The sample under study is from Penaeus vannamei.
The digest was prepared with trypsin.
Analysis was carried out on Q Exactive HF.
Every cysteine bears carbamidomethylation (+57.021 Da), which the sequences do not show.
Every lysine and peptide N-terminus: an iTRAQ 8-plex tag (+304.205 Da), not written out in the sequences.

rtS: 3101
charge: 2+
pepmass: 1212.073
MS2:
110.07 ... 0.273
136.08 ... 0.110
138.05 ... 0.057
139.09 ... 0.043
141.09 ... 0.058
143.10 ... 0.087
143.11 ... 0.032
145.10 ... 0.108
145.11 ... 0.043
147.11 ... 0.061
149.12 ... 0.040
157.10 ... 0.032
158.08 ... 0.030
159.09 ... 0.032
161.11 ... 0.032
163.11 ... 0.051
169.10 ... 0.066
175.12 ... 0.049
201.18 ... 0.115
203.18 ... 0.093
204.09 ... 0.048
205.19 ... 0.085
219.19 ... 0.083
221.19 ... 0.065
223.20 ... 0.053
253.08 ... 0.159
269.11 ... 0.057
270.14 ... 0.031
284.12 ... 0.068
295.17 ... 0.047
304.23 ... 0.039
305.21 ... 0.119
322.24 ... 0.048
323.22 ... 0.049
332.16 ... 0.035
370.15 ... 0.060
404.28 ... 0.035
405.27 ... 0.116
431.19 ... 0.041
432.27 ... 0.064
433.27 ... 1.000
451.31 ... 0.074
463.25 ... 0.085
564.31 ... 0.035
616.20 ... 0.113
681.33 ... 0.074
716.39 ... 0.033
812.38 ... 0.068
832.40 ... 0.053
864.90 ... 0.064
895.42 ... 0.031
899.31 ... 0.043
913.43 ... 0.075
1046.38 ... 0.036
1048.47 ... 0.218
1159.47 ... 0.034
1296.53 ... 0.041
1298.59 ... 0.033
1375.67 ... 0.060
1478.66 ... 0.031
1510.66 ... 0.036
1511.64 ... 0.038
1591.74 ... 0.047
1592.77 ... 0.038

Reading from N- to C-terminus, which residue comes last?
Leucine or isoleucine, written L/I.

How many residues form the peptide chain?
19 residues in total.

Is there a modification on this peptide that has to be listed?
Negative.

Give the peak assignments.
y2 +YL	295.17
y4 +PA	463.25
y5 +T	564.31
y7 +HM	832.40
y12	1375.67
b1 +Q	433.27
b4 +PGE	716.39
b7 +CGD	1048.47
b11	1478.66
b12 +I	1591.74
b13++ +H	864.90
a1	405.27
PA internal	169.10
HM internal	269.11
TPA internal	270.14
PGE internal	284.12
PAY internal	332.16
HMT internal	370.15
PGEF internal	431.19
PGECGD internal	616.20
PGEFIH internal	681.33
Imm-H	110.07
Imm-Y	136.08

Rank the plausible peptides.
QPGECGDPGEFIHMTPAYL
P(correct): 0.99

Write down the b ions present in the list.
b1, b4, b7, b11, b12 and b13.

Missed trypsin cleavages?
Missed cleavages: none.

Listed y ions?
y2, y4, y5, y7 and y12.

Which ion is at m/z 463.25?
m/z 463.25 is assigned as y4, that is, the last 4 residues (PAYL), charge 1+.